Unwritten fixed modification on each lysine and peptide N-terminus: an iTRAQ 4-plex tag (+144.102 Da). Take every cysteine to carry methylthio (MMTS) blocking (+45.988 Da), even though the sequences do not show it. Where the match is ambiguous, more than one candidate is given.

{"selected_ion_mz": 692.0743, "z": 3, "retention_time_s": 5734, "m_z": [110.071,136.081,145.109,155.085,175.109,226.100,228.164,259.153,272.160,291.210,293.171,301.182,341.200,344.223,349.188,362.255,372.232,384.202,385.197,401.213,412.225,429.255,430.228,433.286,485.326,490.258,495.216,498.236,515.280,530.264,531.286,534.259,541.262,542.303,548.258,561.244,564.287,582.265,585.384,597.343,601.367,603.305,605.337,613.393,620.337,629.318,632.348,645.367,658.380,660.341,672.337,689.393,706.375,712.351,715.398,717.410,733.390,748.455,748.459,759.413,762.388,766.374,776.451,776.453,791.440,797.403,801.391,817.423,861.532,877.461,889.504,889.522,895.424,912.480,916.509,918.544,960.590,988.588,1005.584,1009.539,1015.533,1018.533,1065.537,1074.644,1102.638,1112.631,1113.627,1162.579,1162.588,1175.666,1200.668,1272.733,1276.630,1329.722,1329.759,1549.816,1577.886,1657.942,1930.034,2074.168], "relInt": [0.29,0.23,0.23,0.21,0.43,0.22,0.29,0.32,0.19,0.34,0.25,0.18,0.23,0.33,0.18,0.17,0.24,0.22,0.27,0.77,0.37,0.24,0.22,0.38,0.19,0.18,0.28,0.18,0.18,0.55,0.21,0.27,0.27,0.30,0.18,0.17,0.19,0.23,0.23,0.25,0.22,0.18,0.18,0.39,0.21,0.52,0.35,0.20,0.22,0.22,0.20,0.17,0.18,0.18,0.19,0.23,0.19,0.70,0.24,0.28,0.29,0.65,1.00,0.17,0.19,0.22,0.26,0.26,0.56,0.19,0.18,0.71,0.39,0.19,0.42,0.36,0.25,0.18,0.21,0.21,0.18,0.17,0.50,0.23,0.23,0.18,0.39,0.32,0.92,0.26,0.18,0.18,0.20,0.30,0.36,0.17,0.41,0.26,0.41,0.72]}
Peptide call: NILM[Oxidation]IGPTGVGKTEIAR (high)
Theoretical neutral mass: 2073.1860 Da; Precursor error: +7.3 ppm; Share of listed intensity explained: 11%; Cleavages seen: 10 of 16; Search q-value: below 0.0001; Precursor neutral mass: 2073.201 Da
Interpreted peaks: y(6)+ 861.53, y(7)+ +G 918.54, y(9)+ +GV 1074.64, y(10)+ +T 1175.67, y(11)+ +P 1272.73, y(12)+ +G 1329.76, b(1)+ +N 259.15, b(2)+ +I 372.23, b(3)+ +L 485.33, b(4)+ +M[Oxidation] 632.35, whole tag 145.11

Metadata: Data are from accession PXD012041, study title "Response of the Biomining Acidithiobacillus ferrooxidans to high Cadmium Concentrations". The material is from Acidithiobacillus ferrooxidans ATCC 53993. Conditions of this sample: strain: ATCC 53993; material: cells; itraq mix: control (114), adapted to 100 mM CdSO4 (115), 60 min shock in 75 mM CdSO4 (116). Proteolysis was carried out with trypsin. Spectrometer: TripleTOF 5600.